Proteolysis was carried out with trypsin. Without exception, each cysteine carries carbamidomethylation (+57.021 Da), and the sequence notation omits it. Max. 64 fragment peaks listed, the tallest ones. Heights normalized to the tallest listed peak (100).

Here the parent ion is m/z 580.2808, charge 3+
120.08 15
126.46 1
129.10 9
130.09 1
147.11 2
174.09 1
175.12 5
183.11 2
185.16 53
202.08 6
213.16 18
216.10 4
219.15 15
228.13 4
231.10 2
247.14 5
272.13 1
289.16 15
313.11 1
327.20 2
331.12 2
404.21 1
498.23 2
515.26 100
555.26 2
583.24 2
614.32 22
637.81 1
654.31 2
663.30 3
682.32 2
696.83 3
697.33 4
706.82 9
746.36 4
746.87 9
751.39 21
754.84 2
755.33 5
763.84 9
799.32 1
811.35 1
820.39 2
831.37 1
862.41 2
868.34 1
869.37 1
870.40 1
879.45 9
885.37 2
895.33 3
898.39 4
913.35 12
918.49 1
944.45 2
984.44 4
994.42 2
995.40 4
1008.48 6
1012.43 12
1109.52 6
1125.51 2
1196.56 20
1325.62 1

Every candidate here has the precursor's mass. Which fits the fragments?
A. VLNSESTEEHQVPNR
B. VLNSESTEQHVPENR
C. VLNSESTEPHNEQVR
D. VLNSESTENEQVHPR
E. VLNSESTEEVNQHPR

Option B, VLNSESTEQHVPENR. b and y ion matches: 14 for A, 18 for B, 13 for C, 13 for D and 13 for E.

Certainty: good
Assigned peaks: y1 (175.12), y2 (289.16), y4 (515.26), y5 (614.32), y6 (751.39), y7 (879.45), y8 (1008.48), y9 (1109.52), y9++ (555.26), y10 (1196.56), y11 (1325.62), y11++ (663.30), y12++ (706.82), y13++ (763.84), y14++ (820.39), b2 (213.16), b3 (327.20), b10 (1125.51), y2-NH3 (272.13), y4-NH3 (498.23), y7-NH3 (862.41), y11-H2O++ (654.31), y13-H2O++ (754.84), y13-NH3++ (755.33), a2 (185.16), internal-NS-CO (174.09), internal-NS (202.08), internal-LN (228.13), internal-TE (231.10), internal-NSE-H2O (313.11), internal-NSE (331.12)